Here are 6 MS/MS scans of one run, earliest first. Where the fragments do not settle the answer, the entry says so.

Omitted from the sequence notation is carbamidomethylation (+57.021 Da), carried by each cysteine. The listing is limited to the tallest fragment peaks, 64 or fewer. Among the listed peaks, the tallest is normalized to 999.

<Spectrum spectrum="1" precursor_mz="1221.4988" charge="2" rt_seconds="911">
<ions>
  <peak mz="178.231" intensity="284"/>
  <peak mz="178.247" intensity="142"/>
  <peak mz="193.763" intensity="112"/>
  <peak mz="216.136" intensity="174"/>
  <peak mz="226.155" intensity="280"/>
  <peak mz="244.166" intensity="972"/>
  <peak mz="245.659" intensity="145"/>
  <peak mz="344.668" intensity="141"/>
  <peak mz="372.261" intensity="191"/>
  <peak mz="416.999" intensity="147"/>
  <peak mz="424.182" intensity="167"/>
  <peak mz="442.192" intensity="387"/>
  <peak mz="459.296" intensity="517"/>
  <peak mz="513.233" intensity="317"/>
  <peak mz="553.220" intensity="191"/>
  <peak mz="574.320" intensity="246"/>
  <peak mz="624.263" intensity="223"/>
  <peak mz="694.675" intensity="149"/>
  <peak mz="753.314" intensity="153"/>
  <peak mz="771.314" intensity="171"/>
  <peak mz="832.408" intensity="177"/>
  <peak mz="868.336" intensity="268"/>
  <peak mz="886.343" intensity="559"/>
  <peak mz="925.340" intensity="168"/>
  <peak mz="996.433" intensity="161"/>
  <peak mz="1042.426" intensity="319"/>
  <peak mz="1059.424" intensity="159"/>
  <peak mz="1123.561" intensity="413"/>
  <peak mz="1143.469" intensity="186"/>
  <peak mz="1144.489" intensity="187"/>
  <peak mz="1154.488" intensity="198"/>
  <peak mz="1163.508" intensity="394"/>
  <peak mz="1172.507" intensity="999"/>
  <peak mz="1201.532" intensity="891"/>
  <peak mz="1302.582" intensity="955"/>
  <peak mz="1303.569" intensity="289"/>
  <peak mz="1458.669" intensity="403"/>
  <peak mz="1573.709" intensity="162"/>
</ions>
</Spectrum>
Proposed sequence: [-17.0265]-QKSDAEEDGVTGS[+79.9663]QDEEDSKPK
Est. probability: 0.98
Alternatives: -
Fragment ions:
  244.166 y2
  372.261 y3
  459.296 y4
  574.320 y5
  832.408 y7
  442.192 b4
  513.233 b5
  771.314 b7
  886.343 b8
  1042.426 b10
  1143.469 b11
  226.155 y2-H2O
  1201.532 y11-H3PO4
  1302.582 y12-H3PO4
  1458.669 y14-H3PO4
  1573.709 y15-H3PO4
  424.182 b4-H2O
  624.263 b6-H2O
  753.314 b7-H2O
  868.336 b8-H2O
  925.340 b9-H2O
  1172.507 parent-H3PO4++
  216.136 int KS

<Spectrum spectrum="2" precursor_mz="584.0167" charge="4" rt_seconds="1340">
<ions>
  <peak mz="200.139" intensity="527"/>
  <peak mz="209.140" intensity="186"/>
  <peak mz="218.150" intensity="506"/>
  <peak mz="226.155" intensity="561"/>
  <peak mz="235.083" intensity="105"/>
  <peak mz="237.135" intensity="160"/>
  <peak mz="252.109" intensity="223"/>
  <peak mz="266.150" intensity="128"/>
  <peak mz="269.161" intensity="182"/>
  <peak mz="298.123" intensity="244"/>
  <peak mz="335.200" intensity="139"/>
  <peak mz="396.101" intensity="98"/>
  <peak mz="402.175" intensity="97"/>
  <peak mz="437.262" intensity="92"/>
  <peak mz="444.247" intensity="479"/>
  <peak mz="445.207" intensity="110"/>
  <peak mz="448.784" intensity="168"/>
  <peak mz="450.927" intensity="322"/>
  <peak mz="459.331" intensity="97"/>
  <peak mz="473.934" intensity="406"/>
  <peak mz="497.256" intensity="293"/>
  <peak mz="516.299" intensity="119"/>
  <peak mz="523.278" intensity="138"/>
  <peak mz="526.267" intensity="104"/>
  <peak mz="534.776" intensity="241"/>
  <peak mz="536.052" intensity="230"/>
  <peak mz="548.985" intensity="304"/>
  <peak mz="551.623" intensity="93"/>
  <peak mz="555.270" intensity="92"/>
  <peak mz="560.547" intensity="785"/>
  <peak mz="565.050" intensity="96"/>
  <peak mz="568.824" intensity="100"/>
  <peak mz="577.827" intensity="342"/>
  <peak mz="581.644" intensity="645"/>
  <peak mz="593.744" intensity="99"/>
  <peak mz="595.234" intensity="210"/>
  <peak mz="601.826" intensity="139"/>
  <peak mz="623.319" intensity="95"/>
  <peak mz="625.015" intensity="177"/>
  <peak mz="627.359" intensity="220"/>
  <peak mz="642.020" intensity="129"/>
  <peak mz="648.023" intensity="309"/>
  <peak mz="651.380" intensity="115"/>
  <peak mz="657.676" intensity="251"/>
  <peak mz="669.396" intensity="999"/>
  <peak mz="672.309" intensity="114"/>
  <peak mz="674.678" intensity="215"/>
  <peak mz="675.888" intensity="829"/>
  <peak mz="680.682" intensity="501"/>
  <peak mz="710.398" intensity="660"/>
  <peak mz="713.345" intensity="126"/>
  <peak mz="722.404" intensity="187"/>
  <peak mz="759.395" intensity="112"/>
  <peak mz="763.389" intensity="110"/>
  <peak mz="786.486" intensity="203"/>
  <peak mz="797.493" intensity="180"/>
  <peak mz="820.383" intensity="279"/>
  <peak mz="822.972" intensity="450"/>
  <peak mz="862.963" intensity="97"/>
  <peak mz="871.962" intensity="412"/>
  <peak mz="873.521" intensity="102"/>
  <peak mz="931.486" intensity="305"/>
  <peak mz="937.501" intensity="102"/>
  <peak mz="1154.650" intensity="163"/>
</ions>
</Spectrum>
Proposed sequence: NHPGSDTS[+79.9663]PEAEASSGGGGVALKK
Est. probability: 0.35
Alternatives: NHPGS[+79.9663]DTSPEAEASSGGGGVALKK, 0.15; NHPGSDT[+79.9663]SPEAEASSGGGGVALKK, 0.10
Fragment ions (best match):
  459.331 y4
  786.486 y9
  873.521 y10
  437.262 y10++
  516.299 y12++
  252.109 b2
  235.083 b2-NH3

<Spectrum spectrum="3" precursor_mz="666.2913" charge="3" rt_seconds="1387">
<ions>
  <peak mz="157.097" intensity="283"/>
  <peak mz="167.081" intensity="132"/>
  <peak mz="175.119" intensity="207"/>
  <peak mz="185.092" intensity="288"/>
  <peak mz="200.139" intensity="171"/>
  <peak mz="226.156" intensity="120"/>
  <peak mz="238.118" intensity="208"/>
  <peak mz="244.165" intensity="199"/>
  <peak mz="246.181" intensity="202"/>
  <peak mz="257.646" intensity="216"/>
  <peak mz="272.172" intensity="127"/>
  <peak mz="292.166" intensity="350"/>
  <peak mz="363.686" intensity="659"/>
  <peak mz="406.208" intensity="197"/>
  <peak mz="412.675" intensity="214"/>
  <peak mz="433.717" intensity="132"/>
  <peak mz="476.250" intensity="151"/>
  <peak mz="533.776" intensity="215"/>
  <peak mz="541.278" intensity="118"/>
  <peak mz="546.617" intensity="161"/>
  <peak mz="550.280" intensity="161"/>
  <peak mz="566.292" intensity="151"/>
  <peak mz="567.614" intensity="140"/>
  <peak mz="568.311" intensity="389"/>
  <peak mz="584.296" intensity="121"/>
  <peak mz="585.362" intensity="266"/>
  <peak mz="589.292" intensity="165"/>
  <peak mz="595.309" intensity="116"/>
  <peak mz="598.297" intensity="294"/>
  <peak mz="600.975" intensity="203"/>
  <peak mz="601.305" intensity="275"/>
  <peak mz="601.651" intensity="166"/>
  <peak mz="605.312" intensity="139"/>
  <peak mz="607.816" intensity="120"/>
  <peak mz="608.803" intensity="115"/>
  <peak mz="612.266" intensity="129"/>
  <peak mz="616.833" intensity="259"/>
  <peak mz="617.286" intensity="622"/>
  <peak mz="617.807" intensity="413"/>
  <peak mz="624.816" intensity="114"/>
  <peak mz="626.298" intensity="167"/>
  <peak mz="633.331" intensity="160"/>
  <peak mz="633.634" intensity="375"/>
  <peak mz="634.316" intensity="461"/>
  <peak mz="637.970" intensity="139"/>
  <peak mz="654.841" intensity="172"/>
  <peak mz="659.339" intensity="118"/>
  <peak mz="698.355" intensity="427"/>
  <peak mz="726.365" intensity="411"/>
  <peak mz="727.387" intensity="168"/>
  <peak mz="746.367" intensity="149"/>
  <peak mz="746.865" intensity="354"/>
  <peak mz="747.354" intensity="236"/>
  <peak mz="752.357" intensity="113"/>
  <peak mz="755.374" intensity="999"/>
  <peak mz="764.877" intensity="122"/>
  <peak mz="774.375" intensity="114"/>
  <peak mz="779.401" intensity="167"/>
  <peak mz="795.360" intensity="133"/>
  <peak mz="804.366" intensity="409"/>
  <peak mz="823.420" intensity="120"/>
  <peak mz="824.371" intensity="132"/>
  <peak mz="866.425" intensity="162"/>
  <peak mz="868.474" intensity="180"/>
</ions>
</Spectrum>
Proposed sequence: YKNSLETVGT[+79.9663]PDS[+79.9663]GRGR
Est. probability: 0.65
Alternatives: YKNS[+79.9663]LETVGTPDS[+79.9663]GRGR, 0.20; YKNSLET[+79.9663]VGTPDS[+79.9663]GRGR, 0.05
Fragment ions (best match):
  175.119 y1
  612.266 y5
  412.675 y7++
  292.166 b2
  406.208 b3
  257.646 y5-H3PO4++
  726.365 y7-H3PO4
  363.686 y7-H3PO4++
  747.354 y14-H3PO4++
  804.366 y15-H3PO4++
  238.118 b4-H2O++
  589.292 b5-NH3
  633.634 parent-H3PO4+++

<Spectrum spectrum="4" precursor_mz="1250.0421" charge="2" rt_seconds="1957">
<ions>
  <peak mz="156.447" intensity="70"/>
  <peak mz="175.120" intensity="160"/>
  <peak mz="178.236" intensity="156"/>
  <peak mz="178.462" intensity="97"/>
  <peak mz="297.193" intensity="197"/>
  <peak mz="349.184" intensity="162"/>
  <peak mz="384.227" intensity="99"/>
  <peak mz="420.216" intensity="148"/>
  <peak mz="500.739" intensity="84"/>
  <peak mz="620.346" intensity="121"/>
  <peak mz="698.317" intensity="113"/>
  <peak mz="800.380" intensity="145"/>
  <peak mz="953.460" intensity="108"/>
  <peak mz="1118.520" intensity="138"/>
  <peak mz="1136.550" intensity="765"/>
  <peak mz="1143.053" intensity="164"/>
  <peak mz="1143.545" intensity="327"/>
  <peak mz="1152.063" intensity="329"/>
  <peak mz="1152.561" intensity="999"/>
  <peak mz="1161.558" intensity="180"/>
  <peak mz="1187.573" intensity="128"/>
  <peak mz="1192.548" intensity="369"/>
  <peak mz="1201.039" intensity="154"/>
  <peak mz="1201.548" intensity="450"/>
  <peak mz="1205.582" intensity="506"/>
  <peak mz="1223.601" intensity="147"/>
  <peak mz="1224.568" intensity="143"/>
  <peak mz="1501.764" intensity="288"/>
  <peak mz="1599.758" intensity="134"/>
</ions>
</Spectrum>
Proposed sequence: SNSTETLS[+79.9663]PAKS[+79.9663]PSSSTGSIASSR
Est. probability: 0.45
Alternatives: SNS[+79.9663]TETLSPAKS[+79.9663]PSSSTGSIASSR, 0.15; S[+79.9663]NSTETLSPAKS[+79.9663]PSSSTGSIASSR, 0.15; SNSTET[+79.9663]LSPAKS[+79.9663]PSSSTGSIASSR, 0.10
Fragment ions (best match):
  175.120 y1
  349.184 y3
  420.216 y4
  620.346 y6
  1136.550 y12
  1599.758 y16
  800.380 y16++
  1205.582 y13-H3PO4
  1501.764 y16-H3PO4
  1201.039 parent-H3PO4++
  297.193 int PAK

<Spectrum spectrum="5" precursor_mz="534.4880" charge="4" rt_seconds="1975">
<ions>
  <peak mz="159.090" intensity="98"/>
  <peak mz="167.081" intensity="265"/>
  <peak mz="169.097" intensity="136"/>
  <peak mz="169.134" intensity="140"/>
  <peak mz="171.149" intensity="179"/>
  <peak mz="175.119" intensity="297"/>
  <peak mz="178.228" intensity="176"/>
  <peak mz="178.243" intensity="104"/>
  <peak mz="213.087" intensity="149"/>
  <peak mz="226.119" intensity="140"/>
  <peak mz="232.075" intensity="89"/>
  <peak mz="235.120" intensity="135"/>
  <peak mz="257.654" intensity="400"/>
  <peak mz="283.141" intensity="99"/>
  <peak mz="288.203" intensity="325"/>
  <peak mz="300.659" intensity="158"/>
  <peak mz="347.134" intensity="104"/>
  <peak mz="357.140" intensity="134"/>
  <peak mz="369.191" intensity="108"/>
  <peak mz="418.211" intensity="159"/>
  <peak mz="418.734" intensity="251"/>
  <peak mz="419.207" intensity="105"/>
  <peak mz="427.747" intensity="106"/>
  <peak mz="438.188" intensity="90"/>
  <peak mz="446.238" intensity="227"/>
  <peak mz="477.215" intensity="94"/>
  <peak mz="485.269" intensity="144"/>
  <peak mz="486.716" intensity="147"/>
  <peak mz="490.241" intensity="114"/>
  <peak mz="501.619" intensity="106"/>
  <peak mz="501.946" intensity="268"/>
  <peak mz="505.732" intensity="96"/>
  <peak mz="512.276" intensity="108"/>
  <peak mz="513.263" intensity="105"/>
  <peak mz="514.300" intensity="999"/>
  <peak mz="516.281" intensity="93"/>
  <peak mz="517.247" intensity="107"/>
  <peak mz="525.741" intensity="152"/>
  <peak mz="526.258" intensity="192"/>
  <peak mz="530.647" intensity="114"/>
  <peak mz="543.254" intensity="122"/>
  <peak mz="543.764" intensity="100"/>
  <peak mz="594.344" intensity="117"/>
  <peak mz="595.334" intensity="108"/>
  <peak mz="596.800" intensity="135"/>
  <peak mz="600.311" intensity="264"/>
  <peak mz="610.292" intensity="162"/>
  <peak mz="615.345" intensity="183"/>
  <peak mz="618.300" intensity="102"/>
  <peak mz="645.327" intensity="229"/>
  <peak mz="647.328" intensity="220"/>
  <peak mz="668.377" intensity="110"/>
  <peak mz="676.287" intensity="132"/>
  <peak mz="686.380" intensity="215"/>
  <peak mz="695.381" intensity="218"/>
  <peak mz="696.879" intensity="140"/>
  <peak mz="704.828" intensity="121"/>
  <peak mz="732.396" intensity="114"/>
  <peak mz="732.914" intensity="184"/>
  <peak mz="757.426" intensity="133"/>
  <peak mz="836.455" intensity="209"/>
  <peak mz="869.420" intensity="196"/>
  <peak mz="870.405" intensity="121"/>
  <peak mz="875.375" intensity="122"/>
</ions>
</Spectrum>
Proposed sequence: GNKS[+79.9663]PSPPPDGS[+79.9663]PAATPEIR
Est. probability: 0.45
Alternatives: GNKSPS[+79.9663]PPPDGS[+79.9663]PAATPEIR, 0.35; GNKS[+79.9663]PS[+79.9663]PPPDGSPAATPEIR, 0.20
Fragment ions (best match):
  175.119 y1
  288.203 y2
  514.300 y4
  257.654 y4++
  615.345 y5
  686.380 y6
  757.426 y7
  427.747 y8++
  668.377 y6-H2O
  836.455 y8-H2O
  418.734 y8-H2O++
  596.800 y12-H3PO4++
  645.327 y13-H3PO4++
  283.141 b3-NH3
  369.191 b4-H3PO4
  676.287 b14-H3PO4++
  875.375 b18-H3PO4++

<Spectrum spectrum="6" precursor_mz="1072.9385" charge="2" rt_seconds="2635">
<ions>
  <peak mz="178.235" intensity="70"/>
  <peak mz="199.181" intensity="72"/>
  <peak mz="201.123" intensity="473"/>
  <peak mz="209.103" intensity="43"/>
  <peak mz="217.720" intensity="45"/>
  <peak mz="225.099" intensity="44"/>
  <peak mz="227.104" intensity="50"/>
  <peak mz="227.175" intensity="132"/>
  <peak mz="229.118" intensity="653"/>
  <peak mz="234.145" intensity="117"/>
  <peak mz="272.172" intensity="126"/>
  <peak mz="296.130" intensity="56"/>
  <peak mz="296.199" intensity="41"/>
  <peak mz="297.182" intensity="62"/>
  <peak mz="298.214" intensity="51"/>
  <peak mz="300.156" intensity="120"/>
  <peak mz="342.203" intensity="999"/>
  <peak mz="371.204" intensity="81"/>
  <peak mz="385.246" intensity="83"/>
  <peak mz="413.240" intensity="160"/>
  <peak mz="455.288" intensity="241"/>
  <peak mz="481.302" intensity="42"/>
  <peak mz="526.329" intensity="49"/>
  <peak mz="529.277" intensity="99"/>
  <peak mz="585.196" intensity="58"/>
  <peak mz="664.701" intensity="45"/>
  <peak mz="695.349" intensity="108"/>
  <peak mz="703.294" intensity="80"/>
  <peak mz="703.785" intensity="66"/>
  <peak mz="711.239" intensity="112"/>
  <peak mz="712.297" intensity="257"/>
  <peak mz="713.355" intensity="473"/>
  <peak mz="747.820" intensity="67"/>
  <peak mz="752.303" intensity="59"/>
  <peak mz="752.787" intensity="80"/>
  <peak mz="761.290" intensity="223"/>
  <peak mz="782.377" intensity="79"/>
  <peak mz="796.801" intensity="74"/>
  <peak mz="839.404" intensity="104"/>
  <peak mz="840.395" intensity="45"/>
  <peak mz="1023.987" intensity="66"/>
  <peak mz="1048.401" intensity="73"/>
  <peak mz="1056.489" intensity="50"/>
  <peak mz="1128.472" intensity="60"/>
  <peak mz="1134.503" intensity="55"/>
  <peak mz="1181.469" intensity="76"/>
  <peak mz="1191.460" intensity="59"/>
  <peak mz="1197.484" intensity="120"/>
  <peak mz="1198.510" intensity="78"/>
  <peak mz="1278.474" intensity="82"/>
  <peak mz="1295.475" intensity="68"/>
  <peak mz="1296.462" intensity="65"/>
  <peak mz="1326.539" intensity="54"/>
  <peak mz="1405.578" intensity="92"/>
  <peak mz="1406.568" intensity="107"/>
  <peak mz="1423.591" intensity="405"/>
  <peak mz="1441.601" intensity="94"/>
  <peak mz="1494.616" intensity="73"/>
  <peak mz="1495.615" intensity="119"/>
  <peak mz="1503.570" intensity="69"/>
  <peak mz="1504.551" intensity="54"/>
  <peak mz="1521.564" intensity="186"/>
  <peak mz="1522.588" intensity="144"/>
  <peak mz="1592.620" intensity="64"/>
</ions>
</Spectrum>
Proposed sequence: DIILAPES[+79.9663]CEGS[+79.9663]PSSAHSK
Est. probability: 0.99
Alternatives: -
Fragment ions:
  234.145 y2
  371.204 y3
  529.277 y5
  713.355 y7
  229.118 b2
  342.203 b3
  455.288 b4
  526.329 b5
  695.349 y7-H2O
  782.377 y8-H3PO4
  839.404 y9-H3PO4
  1048.401 y10-H2O
  1128.472 y11-H3PO4
  1295.475 y12-H3PO4
  1521.564 y14-H3PO4
  761.290 y14-H3PO4++
  1592.620 y15-H3PO4
  796.801 y15-H3PO4++
  201.123 a2
  199.181 int II-CO
  209.103 int AH
  225.099 int HS
  227.104 int PE
  227.175 int II
  298.214 int ILA

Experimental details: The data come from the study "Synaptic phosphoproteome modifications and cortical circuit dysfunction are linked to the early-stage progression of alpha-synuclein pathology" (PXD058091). The analysed material came from Mus musculus. The enzyme used for digestion was trypsin. For these measurements the instrument was Orbitrap Fusion Lumos and fragmentation was done by HCD.